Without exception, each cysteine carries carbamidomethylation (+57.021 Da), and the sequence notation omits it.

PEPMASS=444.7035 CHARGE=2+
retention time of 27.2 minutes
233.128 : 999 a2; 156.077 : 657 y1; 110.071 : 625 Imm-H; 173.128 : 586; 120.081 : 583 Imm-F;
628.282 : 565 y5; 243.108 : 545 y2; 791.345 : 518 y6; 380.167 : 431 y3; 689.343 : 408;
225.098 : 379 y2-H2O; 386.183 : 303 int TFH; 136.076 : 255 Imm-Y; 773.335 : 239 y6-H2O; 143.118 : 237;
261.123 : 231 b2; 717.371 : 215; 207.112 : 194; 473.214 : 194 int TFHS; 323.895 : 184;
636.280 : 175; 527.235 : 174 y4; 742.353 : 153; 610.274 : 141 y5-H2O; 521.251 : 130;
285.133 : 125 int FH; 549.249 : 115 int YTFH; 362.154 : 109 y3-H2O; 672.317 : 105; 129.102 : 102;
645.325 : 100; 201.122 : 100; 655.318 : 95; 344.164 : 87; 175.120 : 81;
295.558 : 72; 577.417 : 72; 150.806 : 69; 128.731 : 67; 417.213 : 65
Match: PYTFHSH, 0.99
PTMs: none
Molecular formula: C42H53N11O11
Theoretical neutral mass: 887.3926 Da
Precursor mass error: -0.2 ppm
Intensity explained: 69%
Backbone bonds with an ion: 6 of 6
Protein: Ceruloplasmin (CP, P00450)
Protein positions: 116-122
Taxon: Homo sapiens
Measured neutral mass: 887.392 Da
Order taken from the database: none

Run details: The sample derives from Homo sapiens. The fragments were produced by HCD.